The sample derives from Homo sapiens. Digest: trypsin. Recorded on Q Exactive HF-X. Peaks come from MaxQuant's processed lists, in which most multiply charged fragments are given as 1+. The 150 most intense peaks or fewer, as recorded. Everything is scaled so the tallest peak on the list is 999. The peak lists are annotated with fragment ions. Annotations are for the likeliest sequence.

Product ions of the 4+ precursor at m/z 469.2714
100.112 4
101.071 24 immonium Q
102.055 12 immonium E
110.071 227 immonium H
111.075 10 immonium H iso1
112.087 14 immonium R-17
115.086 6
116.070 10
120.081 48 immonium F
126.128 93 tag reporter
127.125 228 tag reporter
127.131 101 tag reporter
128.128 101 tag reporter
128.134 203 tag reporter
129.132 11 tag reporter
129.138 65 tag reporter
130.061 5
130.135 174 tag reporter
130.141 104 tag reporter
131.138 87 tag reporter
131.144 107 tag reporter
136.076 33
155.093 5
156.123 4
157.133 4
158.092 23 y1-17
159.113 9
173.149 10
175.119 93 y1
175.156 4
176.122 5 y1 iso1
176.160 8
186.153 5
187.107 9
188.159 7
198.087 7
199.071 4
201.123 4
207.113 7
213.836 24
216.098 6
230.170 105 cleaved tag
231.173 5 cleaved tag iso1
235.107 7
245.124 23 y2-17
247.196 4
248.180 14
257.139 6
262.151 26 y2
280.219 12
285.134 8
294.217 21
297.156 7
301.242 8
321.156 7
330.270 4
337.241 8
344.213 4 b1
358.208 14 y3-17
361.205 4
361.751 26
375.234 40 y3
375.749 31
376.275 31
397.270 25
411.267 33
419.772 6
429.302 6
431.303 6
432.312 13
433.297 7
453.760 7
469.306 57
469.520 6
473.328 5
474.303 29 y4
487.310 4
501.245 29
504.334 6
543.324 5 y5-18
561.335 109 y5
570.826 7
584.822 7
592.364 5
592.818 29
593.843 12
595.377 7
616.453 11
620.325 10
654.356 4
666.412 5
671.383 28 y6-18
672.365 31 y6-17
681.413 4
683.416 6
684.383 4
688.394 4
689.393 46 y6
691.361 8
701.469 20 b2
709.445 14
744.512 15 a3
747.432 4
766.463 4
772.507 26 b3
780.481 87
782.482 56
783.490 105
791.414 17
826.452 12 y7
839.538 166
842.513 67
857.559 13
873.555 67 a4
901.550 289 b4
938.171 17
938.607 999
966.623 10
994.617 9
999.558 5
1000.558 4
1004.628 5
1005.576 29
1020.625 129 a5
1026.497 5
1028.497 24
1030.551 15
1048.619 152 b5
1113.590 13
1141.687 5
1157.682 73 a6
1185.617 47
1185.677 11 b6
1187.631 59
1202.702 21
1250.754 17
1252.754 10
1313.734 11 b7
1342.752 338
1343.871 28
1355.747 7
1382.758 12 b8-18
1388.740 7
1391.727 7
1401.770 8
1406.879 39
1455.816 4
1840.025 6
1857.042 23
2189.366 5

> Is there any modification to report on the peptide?
Yes. Modification entry: a TMT 6/10/11-plex tag on the N-terminus and a TMT 6/10/11-plex tag on K2.

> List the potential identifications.
(tmt)-NK(tmt)AEFHQSVISR
Reliability: 0.99
Not ruled out: none